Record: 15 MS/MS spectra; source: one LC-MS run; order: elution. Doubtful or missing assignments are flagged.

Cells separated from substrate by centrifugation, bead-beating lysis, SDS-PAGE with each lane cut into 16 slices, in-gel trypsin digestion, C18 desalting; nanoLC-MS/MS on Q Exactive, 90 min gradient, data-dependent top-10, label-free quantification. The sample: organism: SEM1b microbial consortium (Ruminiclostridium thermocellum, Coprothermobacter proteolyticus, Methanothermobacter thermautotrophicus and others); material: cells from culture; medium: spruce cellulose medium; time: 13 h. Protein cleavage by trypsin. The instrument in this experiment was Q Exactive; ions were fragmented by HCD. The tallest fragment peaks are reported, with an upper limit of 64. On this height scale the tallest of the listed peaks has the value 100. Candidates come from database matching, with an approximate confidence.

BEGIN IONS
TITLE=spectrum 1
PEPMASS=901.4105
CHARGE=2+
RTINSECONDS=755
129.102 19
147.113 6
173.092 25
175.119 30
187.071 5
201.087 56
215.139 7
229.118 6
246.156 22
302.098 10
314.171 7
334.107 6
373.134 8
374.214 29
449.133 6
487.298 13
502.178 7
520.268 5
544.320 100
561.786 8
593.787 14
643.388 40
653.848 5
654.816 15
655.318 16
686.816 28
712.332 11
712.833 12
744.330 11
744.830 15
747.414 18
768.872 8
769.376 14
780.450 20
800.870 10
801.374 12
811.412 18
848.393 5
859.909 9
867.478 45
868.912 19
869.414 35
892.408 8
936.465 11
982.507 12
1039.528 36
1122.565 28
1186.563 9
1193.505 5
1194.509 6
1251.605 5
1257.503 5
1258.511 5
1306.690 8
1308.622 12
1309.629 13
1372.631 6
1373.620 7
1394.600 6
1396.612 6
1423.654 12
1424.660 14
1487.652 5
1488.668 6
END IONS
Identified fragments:
175.119 y1+ +R
246.156 y2+ +A
374.214 y3+ +Q
487.298 y4+ +L
544.320 y5+ +G
643.388 y6+ +V
780.450 y7+ +H
867.478 y8+ +S
982.507 y9+ +D
1039.528 y10+ +G
520.268 y10++
1186.563 y11+ +M[Oxidation]
593.787 y11++
1372.631 y13+ +GE
686.816 y13++
1487.652 y14+ +D
744.330 y14++
800.870 y15++ +I
201.087 b2+ +AE
314.171 b3+ +I
1257.503 b12+
1122.565 y11-CH4SO+
561.786 y11-CH4SO++
1251.605 y12-CH4SO+
1308.622 y13-CH4SO+
654.816 y13-CH4SO++
1423.654 y14-CH4SO+
712.332 y14-CH4SO++
768.872 y15-CH4SO++
1193.505 b12-CH4SO+
173.092 a2+
868.912 precursor-CH4SO++
187.071 GE internal
229.118 ID internal
302.098 DGE internal
334.107 GEM[Oxidation] internal
449.133 DGEM[Oxidation] internal
655.318 y13-CH4SO++ isotope
712.833 y14-CH4SO++ isotope
744.830 y14++ isotope
769.376 y15-CH4SO++ isotope
801.374 y15++ isotope
869.414 precursor-CH4SO++ isotope
1194.509 b12-CH4SO+ isotope
1258.511 b12+ isotope
1309.629 y13-CH4SO+ isotope
1424.660 y14-CH4SO+ isotope
1488.668 y14+ isotope
Likeliest peptide: AEIDGEM[Oxidation]GDSHVGLQAR selected as M+1
P(correct): 99%
Calculated monoisotopic mass: 1799.8108 Da | Cleavages seen: 14 of 16

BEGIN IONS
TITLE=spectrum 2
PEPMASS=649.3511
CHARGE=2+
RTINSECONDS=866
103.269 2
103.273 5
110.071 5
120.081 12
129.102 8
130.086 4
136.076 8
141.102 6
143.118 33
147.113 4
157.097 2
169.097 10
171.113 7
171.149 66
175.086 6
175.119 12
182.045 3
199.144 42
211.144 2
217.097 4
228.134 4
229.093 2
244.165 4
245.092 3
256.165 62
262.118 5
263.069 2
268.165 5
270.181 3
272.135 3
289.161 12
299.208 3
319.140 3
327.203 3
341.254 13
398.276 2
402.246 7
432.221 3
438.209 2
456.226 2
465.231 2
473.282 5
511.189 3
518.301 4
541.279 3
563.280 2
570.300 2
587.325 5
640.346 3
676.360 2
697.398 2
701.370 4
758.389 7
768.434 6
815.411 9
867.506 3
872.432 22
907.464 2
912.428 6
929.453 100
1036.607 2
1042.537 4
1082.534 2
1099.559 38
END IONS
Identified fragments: none
Likeliest peptide: unassigned

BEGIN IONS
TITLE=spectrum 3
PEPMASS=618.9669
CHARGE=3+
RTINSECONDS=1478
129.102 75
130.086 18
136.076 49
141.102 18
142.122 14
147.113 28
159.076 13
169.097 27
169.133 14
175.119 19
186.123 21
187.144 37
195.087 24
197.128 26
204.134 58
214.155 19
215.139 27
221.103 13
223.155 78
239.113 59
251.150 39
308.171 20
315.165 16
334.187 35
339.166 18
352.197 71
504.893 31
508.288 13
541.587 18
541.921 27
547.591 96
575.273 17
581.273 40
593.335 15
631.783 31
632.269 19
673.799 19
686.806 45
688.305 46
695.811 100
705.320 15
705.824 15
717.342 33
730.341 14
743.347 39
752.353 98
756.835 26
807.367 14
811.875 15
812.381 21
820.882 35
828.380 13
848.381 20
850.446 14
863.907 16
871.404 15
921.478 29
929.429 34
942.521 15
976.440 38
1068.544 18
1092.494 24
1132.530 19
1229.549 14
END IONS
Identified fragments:
147.113 y1+ +K
204.134 y2+ +G
593.335 y5+ +FLE
695.811 y14++
752.353 y15++ +I
820.882 y16++ +H
547.591 y16+++
871.404 y17++ +T
581.273 y17+++
215.139 b2+ +IT
352.197 b3+ +H
631.783 b13++
705.320 b14++ +F
129.102 y1-H2O+
130.086 y1-NH3+
186.123 y2-H2O+
315.165 y3-H2O+
686.806 y14-H2O++
743.347 y15-H2O++
811.875 y16-H2O++
197.128 b2-H2O+
334.187 b3-H2O+
187.144 a2+
705.824 b14++ isotope
812.381 y16-H2O++ isotope
Likeliest peptide: ITHISTGGGASLEFLEGK with a calcium ion in place of two protons (+37.947 Da); the site is not settled
P(correct): 40%

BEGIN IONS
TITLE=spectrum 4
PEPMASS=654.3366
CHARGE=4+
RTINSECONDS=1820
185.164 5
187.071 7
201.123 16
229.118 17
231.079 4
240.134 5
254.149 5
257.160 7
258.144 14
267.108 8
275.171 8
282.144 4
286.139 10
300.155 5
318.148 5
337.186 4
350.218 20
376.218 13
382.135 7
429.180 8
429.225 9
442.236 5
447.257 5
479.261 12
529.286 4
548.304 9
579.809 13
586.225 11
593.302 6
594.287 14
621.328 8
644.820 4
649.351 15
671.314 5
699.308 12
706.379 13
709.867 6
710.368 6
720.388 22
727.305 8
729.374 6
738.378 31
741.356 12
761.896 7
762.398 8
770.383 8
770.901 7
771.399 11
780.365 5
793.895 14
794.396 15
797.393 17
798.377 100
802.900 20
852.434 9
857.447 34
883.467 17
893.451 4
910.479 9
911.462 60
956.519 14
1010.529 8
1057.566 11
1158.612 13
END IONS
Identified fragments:
275.171 y2+ +QK
376.218 y3+ +T
447.257 y4+ +A
548.304 y5+ +T
649.351 y6+ +T
720.388 y7+ +A
857.447 y8+ +H
429.225 y8++
956.519 y9+ +V
1057.566 y10+ +T
529.286 y10++
1158.612 y11+ +T
579.809 y11++
709.867 y13++ +LM[Oxidation]
738.378 y14++ +G
802.900 y15++ +E
852.434 y16++ +V
350.218 b3+ +VIH
479.261 b4+ +E
240.134 b4++
594.287 b5+ +N[Deamidated]
741.356 b6+ +F
798.377 b7+ +G
911.462 b8+ +I
1010.529 b9+ +V
257.160 y2-H2O+
258.144 y2-NH3+
706.379 y14-CH4SO++
729.374 y14-H2O++
770.901 y15-CH4SO++
793.895 y15-H2O++
780.365 b7-H2O+
893.451 b8-H2O+
770.383 b14-H2O++
185.164 a2+
883.467 a8+
187.071 EG internal
201.123 TV internal
229.118 VE internal
267.108 HE internal
282.144 EGL-H2O internal
286.139 VEG internal
300.155 EGL internal
318.148 GLM[Oxidation] internal
382.135 HEN[Deamidated] internal
710.368 y13++ isotope
771.399 y15-CH4SO++ isotope
794.396 y15-H2O++ isotope
Likeliest peptide: VIHEN[Deamidated]FGIVEGLM[Oxidation]TTVHATTATQK
P(correct): 98%
Calculated monoisotopic mass: 2613.3109 Da | Cleavages seen: 19 of 23

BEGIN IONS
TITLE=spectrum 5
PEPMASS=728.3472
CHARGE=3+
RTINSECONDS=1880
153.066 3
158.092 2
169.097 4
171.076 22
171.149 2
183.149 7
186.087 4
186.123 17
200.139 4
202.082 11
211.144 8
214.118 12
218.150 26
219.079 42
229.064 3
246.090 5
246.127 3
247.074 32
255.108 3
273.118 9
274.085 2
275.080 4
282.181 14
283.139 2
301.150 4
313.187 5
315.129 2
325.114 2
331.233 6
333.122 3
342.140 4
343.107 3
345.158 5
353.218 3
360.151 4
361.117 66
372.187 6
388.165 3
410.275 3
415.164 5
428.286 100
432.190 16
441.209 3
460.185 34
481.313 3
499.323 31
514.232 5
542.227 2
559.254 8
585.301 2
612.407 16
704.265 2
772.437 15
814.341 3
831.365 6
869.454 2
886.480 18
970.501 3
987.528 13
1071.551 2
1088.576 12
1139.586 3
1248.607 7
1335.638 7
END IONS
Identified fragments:
218.150 y2+ +AK
331.233 y3+ +I
428.286 y4+ +P
499.323 y5+ +A
612.407 y6+ +L
772.437 y7+ +C[Carbamidomethyl]
886.480 y8+ +N
987.528 y9+ +T
1088.576 y10+ +T
1248.607 y11+ +C[Carbamidomethyl]
1335.638 y12+ +S
247.074 b2+ +DM
361.117 b3+ +N
200.139 y2-H2O+
410.275 y4-H2O+
869.454 y8-NH3+
970.501 y9-NH3+
1071.551 y10-NH3+
229.064 b2-H2O+
343.107 b3-H2O+
219.079 a2+
333.122 a3+
158.092 NA-CO internal
169.097 AP internal
183.149 PI-CO internal
186.087 NA internal
202.082 SN internal
211.144 PI internal
246.090 MN internal
255.108 SNA-H2O internal
273.118 SNA internal
275.080 NC[Carbamidomethyl] internal
282.181 LAP internal
283.139 VSN-H2O internal
301.150 VSN internal
345.158 C[Carbamidomethyl]LA internal
353.218 APIA internal
360.151 SNAS internal
372.187 VSNA internal
388.165 NC[Carbamidomethyl]L internal
Likeliest peptide: DMNIVSNASC[Carbamidomethyl]TTNC[Carbamidomethyl]LAPIAK selected as M+3
P(correct): 95%
Calculated monoisotopic mass: 2179.0072 Da | Cleavages seen: 13 of 19

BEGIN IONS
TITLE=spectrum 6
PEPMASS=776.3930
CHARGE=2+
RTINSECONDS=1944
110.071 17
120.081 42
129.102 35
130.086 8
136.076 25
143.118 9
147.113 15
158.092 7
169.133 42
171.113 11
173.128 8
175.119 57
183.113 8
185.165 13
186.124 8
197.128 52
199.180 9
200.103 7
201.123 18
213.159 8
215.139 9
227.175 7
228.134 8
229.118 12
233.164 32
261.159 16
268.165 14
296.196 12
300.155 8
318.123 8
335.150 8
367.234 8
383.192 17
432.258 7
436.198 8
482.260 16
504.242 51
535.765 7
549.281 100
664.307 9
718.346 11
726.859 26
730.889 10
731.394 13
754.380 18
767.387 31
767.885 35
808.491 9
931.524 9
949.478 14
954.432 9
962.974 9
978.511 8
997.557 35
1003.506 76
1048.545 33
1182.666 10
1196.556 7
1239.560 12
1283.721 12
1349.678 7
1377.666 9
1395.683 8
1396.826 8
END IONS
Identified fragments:
175.119 y1+ +R
335.150 y2+ +C[Carbamidomethyl]
436.198 y3+ +T
549.281 y4+ +L
664.307 y5+ +D
949.478 y8+ +SVV
1048.545 y9+ +V
726.859 y13++
197.128 b2+ +VP
296.196 b3+ +V
367.234 b4+ +A
504.242 b5+ +D[Cation:Na]
1003.506 b10+
1377.666 b13+ +LTC[Carbamidomethyl]
158.092 y1-NH3+
318.123 y2-NH3+
1239.560 y11-NH3+
718.346 y13-NH3++
169.133 a2+
1349.678 a13+
767.387 precursor-H2O++
767.885 precursor-NH3++
143.118 VA-CO internal
171.113 VA internal
201.123 DL-CO internal
215.139 LT internal
229.118 DL internal
268.165 PVA internal
Likeliest peptide: VPVADVSVVDLTC[Carbamidomethyl]R, carrying a sodium ion in place of a proton (+21.982 Da) at an undetermined site
P(correct): 90%

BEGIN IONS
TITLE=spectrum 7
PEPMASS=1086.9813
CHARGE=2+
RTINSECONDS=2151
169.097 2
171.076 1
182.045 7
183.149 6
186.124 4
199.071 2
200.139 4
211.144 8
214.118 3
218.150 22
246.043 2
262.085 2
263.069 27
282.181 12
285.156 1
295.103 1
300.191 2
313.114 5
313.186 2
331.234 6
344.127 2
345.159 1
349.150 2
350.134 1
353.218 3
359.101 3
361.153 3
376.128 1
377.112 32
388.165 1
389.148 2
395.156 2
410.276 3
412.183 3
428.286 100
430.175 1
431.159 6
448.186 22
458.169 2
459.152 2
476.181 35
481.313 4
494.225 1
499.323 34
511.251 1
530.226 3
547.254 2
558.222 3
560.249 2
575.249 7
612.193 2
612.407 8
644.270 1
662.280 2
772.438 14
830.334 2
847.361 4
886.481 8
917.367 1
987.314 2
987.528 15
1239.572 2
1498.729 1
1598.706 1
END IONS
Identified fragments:
218.150 y2+ +AK
331.234 y3+ +L
428.286 y4+ +P
499.323 y5+ +A
612.407 y6+ +L
772.438 y7+ +C[Carbamidomethyl]
886.481 y8+ +N
987.528 y9+ +T
1239.572 y11+ +C[Trioxidation]T
1598.706 y15+
263.069 b2+ +DM[Oxidation]
377.112 b3+ +N
476.181 b4+ +V
575.249 b5+ +V
662.280 b6+ +S
847.361 b8+ +NA
200.139 y2-H2O+
410.276 y4-H2O+
199.071 b2-CH4SO+
313.114 b3-CH4SO+
359.101 b3-H2O+
412.183 b4-CH4SO+
458.169 b4-H2O+
459.152 b4-NH3+
511.251 b5-CH4SO+
558.222 b5-NH3+
644.270 b6-H2O+
830.334 b8-NH3+
917.367 b9-NH3+
448.186 a4+
547.254 a5+
169.097 AP internal
183.149 PL-CO internal
186.124 NV-CO internal
211.144 PL internal
214.118 NV internal
262.085 M[Oxidation]N internal
282.181 LAP internal
313.186 NVV internal
345.159 C[Carbamidomethyl]LA internal
353.218 APLA internal
361.153 M[Oxidation]NV internal
376.128 TNC[Carbamidomethyl] internal
388.165 NC[Carbamidomethyl]L internal
Likeliest peptide: DM[Oxidation]NVVSNASC[Trioxidation]TTNC[Carbamidomethyl]LAPLAK
P(correct): 90%
Calculated monoisotopic mass: 2171.9497 Da | Cleavages seen: 15 of 19

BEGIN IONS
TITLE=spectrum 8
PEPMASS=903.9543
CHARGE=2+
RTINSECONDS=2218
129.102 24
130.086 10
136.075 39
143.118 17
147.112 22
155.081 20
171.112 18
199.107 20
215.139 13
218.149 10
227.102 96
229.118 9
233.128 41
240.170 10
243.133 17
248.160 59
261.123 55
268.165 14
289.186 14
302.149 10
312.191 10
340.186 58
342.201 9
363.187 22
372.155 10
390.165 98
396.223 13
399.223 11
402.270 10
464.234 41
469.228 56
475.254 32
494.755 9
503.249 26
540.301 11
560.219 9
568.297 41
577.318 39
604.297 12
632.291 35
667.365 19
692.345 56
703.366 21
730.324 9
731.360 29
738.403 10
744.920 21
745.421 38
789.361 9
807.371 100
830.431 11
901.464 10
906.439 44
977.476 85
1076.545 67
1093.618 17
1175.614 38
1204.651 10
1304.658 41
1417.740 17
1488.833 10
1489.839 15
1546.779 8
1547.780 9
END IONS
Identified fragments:
147.112 y1+ +K
248.160 y2+ +T
363.187 y3+ +D
464.234 y4+ +T
577.318 y5+ +I
692.345 y6+ +D
807.371 y7+ +N[Deamidated]
906.439 y8+ +V
977.476 y9+ +A
1076.545 y10+ +V
1175.614 y11+ +V
1304.658 y12+ +E
1417.740 y13+ +I
1546.779 y14+ +E
261.123 b2+ +YP
390.165 b3+ +E
503.249 b4+ +I
632.291 b5+ +E
731.360 b6+ +V
830.431 b7+ +V
901.464 b8+ +A
129.102 y1-H2O+
130.086 y1-NH3+
789.361 y7-H2O+
372.155 b3-H2O+
233.128 a2+
475.254 a4+
604.297 a5+
703.366 a6+
143.118 VA-CO internal
171.112 VA internal
199.107 PE-CO internal
215.139 IT internal
227.102 PE internal
229.118 EV internal
243.133 EI internal
340.186 PEI internal
342.201 IEV internal
399.223 EVVA internal
469.228 PEIE internal
568.297 PEIEV internal
667.365 PEIEVV internal
136.075 imm Y
1547.780 y14+ isotope
Likeliest peptide: YPEIEVVAVN[Deamidated]DITDTK
P(correct): 99%
Calculated monoisotopic mass: 1805.8935 Da | Cleavages seen: 14 of 15

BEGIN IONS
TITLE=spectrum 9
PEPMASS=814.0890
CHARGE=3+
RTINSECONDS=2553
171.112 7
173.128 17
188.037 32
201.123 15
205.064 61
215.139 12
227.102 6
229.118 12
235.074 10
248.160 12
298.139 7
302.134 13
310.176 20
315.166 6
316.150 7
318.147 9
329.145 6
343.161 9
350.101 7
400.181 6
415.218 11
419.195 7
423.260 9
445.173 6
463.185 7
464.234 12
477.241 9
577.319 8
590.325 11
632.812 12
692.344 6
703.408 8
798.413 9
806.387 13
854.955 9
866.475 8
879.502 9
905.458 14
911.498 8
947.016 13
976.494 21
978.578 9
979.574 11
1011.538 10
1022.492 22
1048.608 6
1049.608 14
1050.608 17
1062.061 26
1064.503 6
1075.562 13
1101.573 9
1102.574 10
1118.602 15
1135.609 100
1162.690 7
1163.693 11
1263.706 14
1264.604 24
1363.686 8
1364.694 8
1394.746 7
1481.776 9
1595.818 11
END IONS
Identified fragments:
248.160 y2+ +TK
464.234 y4+ +TD
577.319 y5+ +I
692.344 y6+ +D
806.387 y7+ +N
905.458 y8+ +V
976.494 y9+ +A
1075.562 y10+ +V
201.123 b2+ +SL
1022.492 b8+
632.812 b10++ +IE
1363.686 b11+ +V
173.128 a2+
329.145 VND internal
343.161 NDI internal
400.181 AVND internal
1364.694 b11+ isotope
Likeliest peptide: SLFERYPEIEVVAVNDITDTK selected as M+2
P(correct): 99%
Calculated monoisotopic mass: 2437.2377 Da | Cleavages seen: 11 of 20

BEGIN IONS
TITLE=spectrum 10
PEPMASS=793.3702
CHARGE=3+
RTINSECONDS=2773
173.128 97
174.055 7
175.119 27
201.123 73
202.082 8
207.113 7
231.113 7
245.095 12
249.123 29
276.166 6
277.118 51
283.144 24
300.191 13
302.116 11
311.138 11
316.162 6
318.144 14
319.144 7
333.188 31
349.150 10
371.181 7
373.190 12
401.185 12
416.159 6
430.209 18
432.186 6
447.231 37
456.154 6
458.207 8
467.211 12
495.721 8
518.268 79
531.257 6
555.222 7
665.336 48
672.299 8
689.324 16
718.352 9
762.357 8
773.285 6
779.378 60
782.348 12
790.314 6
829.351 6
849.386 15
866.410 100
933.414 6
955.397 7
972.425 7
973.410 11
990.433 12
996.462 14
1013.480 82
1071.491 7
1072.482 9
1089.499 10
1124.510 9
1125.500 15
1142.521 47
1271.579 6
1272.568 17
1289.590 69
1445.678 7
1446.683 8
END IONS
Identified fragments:
175.119 y1+ +R
276.166 y2+ +T
333.188 y3+ +G
447.231 y4+ +N
665.336 y6+ +FA
779.378 y7+ +N
866.410 y8+ +S
1013.480 y9+ +F
1142.521 y10+ +E
1289.590 y11+ +F
1445.678 y13+ +GV
201.123 b2+ +TV
300.191 b3+ +V
689.324 b6+ +W[Dioxidation]NG
933.414 b8+ +PM[Oxidation]
990.433 b9+ +G
1089.499 b10+ +V
316.162 y3-NH3+
430.209 y4-NH3+
762.357 y7-NH3+
849.386 y8-NH3+
1124.510 y10-H2O+
1125.500 y10-NH3+
1271.579 y11-H2O+
1272.568 y11-NH3+
672.299 b6-NH3+
972.425 b9-H2O+
973.410 b9-NH3+
1071.491 b10-H2O+
1072.482 b10-NH3+
173.128 a2+
202.082 SN internal
245.095 PM[Oxidation] internal
249.123 FE-CO internal
277.118 FE internal
302.116 GPM[Oxidation] internal
318.144 VW[Dioxidation] internal
349.150 FSN internal
401.185 PM[Oxidation]GV internal
416.159 NGPM[Oxidation] internal
432.186 VW[Dioxidation]N internal
531.257 VVW[Dioxidation]N internal
1446.683 y13+ isotope
Likeliest peptide: TVVW[Dioxidation]NGPM[Oxidation]GVFEFSNFANGTR
P(correct): 85%
Calculated monoisotopic mass: 2377.0797 Da | Cleavages seen: 15 of 20

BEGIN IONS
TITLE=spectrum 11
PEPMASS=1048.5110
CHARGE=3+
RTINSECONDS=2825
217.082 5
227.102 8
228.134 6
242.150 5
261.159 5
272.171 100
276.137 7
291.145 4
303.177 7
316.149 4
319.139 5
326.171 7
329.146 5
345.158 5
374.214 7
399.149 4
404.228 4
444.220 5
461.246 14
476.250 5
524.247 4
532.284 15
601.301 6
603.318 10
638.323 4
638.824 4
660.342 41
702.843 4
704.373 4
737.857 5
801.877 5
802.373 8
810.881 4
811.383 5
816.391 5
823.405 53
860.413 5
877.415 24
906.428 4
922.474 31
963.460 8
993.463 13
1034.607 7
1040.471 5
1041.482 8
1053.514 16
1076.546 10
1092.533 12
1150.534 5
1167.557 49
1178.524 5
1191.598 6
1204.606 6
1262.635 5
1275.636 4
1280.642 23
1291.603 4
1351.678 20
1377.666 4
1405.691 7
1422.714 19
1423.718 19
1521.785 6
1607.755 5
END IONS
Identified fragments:
303.177 y3+ +GAR
374.214 y4+ +A
461.246 y5+ +S
532.284 y6+ +A
603.318 y7+ +A
660.342 y8+ +G
823.405 y9+ +Y
922.474 y10+ +V
1053.514 y11+ +M
1167.557 y12+ +N
1280.642 y13+ +I
1351.678 y14+ +A
1422.714 y15+ +A
1521.785 y16+ +V
276.137 b2+ +KM[Oxidation]
601.301 b5+ +PEV
816.391 b8+ +GGT
963.460 b9+ +F
1076.546 b10+ +I
1204.606 b11+ +Q
1275.636 b12+ +A
638.323 b12++
702.843 b13++ +E
810.881 b15++ +SE
860.413 b16++ +V
444.220 y5-NH3+
1150.534 y12-NH3+
1262.635 y13-H2O+
1405.691 y15-NH3+
801.877 b15-H2O++
802.373 b15-NH3++
217.082 ES internal
227.102 PE internal
228.134 IN internal
242.150 IQ internal
261.159 FI internal
316.149 SEV internal
326.171 PEV internal
329.146 QAE internal
345.158 NMV internal
638.824 b12++ isotope
811.383 b15++ isotope
1423.718 y15+ isotope
Likeliest peptide: KM[Oxidation]PEVGGTFIQAESEVAAINMVYGAASAGAR selected as M+2
P(correct): 90%
Calculated monoisotopic mass: 3140.5271 Da | Cleavages seen: 22 of 30

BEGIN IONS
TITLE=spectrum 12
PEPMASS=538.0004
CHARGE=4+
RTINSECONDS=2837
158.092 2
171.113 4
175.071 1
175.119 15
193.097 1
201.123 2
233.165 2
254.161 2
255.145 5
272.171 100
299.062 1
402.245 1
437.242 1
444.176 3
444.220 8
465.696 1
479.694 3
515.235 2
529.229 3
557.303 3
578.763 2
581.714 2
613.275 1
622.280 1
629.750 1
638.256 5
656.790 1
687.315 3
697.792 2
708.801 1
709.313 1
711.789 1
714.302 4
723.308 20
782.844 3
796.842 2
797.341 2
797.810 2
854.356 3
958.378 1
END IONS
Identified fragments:
175.119 y1+ +R
272.171 y2+ +P
444.220 y4+ +GD
557.303 y5+ +I
171.113 b2+ +GI
958.378 b9+
158.092 y1-NH3+
254.161 y2-H2O+
255.145 y2-NH3+
175.071 SS internal
Likeliest peptide: GILGYTEDAVVSSDFIGDPR with a calcium ion in place of two protons (+37.947 Da); the site is not settled
P(correct): 40%

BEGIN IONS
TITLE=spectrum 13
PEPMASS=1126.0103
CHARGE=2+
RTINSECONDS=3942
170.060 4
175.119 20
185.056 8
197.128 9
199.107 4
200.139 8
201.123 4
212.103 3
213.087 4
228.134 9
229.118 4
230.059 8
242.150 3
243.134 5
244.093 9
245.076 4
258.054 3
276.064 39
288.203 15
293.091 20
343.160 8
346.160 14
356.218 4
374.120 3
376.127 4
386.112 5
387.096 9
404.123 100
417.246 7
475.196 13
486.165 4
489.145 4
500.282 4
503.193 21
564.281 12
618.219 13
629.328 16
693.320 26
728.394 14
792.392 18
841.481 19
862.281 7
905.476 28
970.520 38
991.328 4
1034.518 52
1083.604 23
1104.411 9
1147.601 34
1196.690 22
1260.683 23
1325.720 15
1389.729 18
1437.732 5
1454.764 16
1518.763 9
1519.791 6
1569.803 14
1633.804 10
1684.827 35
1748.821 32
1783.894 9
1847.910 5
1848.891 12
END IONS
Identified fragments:
175.119 y1+ +R
417.246 y3+ +E[Methyl]V
564.281 y4+ +M[Oxidation]
693.320 y5+ +E
792.392 y6+ +V
905.476 y7+ +L
1034.518 y8+ +E
1147.601 y9+ +I
1260.683 y10+ +L
1389.729 y11+ +E
1518.763 y12+ +E
1633.804 y13+ +D
1748.821 y14+ +D
1847.910 y15+ +V
276.064 b2+ +C[Carbamidomethyl]D
404.123 b3+ +Q
503.193 b4+ +V
618.219 b5+ +D
862.281 b7+ +DE
991.328 b8+ +E
1104.411 b9+ +L
500.282 y4-CH4SO+
629.328 y5-CH4SO+
728.394 y6-CH4SO+
841.481 y7-CH4SO+
970.520 y8-CH4SO+
1083.604 y9-CH4SO+
1196.690 y10-CH4SO+
1454.764 y12-CH4SO+
1569.803 y13-CH4SO+
1684.827 y14-CH4SO+
1783.894 y15-CH4SO+
258.054 b2-H2O+
386.112 b3-H2O+
387.096 b3-NH3+
486.165 b4-NH3+
376.127 a3+
475.196 a4+
200.139 QV-CO internal
201.123 VE-CO internal
228.134 QV internal
229.118 VE internal
243.134 EL internal
244.093 DQ internal
245.076 DE internal
343.160 DQV internal
356.218 ELI internal
374.120 DEE internal
489.145 DDEE internal
Likeliest peptide: C[Carbamidomethyl]DQVDDEELIELVEM[Oxidation]E[Methyl]VR
P(correct): 65%

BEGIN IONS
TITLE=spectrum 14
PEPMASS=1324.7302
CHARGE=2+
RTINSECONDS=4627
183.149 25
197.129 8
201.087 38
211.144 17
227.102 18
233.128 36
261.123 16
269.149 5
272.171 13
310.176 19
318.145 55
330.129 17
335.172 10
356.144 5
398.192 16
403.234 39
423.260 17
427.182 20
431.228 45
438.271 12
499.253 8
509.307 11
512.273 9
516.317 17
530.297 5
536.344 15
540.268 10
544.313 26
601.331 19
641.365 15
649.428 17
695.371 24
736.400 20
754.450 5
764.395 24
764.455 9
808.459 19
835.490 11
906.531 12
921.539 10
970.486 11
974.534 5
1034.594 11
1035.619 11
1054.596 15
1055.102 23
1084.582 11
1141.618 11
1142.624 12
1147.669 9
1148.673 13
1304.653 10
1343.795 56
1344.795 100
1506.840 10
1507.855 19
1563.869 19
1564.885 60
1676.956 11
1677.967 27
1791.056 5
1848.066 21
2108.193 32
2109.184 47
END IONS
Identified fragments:
310.176 y2+ +YK
423.260 y3+ +L
536.344 y4+ +L
649.428 y5+ +I
764.455 y6+ +D
835.490 y7+ +A
906.531 y8+ +A
1034.594 y9+ +Q
1147.669 y10+ +L
1343.795 y12+ +PV
1506.840 y13+ +Y
1563.869 y14+ +G
1676.956 y15+ +L
201.087 b2+ +AE
330.129 b3+ +E
427.182 b4+ +P
540.268 b5+ +L
970.486 b9+
512.273 a5+
318.145 PYG internal
356.144 EEP internal
431.228 LPYG internal
438.271 PVLQ internal
509.307 PVLQA internal
544.313 PYGLL internal
601.331 PYGLLG internal
641.365 PLPYGL internal
1148.673 y10+ isotope
1344.795 y12+ isotope
1507.855 y13+ isotope
1564.885 y14+ isotope
1677.967 y15+ isotope
Likeliest peptide: AEEPLPYGLLGYPVLQAADILLYK selected as M+2
P(correct): 95%
Calculated monoisotopic mass: 2645.4356 Da | Cleavages seen: 17 of 23

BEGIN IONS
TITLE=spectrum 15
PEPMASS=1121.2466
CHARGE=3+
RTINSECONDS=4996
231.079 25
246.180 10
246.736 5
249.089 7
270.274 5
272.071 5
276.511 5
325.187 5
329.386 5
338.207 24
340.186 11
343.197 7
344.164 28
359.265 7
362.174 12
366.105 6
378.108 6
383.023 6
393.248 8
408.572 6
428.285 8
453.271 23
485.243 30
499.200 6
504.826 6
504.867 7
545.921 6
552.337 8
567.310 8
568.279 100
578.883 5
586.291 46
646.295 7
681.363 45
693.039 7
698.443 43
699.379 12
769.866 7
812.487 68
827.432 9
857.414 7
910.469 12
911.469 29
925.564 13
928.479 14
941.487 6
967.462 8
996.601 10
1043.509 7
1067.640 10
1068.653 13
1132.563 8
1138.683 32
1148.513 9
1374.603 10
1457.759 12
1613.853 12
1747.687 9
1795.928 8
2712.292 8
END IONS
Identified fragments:
246.180 y2+ +VK
359.265 y3+ +L
698.443 y6+ +PEL
812.487 y7+ +N
925.564 y8+ +I
996.601 y9+ +A
1067.640 y10+ +A
1138.683 y11+ +A
338.207 b3-NH3+
485.243 b4-NH3+
586.291 b5-NH3+
699.379 b6-NH3+
827.432 b7-NH3+
928.479 b8-NH3+
325.187 INP internal
340.186 PEL internal
343.197 TLQ internal
344.164 LM[Oxidation]T-H2O internal
362.174 LM[Oxidation]T internal
453.271 PELL internal
552.337 PELLV internal
1068.653 y10+ isotope
Likeliest peptide: QILM[Oxidation]TLQTMASLVETSGVDGMAAAINPELLVK selected as M+1
P(correct): 80%
Competing matches: Q[Deamidated]ILMTLQTMASLVETSGVDGM[Oxidation]AAAINPELLVK (confidence 5%)